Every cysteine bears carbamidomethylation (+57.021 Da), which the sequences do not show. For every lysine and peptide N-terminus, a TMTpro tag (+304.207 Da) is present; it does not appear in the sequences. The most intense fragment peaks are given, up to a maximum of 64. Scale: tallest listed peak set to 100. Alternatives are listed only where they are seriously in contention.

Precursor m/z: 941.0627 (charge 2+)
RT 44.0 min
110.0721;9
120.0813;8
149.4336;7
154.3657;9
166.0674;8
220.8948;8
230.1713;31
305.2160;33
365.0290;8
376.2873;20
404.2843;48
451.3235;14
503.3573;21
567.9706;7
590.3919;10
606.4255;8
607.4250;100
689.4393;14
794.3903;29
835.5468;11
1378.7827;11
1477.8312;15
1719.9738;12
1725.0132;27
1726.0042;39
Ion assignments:
| m/z | ion |
|---|---|
| 305.2160 | intact tag |
| 376.2873 | a1 |
| 404.2843 | b1 |
| 503.3573 | b2 |
| 590.3919 | y2-NH3 |
| 607.4250 | y2 |
| 689.4393 | b3 |
| 835.5468 | y4 |
| 1378.7827 | y8 |
| 1477.8312 | y9 |
Peptide: VVWVEEIDKR
Probability correct: 0.50
Alternative assignments: VVWVEELDKR (0.50)
I/L variants: identical fragment masses.

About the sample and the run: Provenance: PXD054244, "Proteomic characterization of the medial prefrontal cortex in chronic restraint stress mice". Sample organism: Mus musculus. Recorded for this sample: material: medial prefrontal cortex. Protease for the digest: trypsin. The mass spectrometer was Orbitrap Fusion Lumos.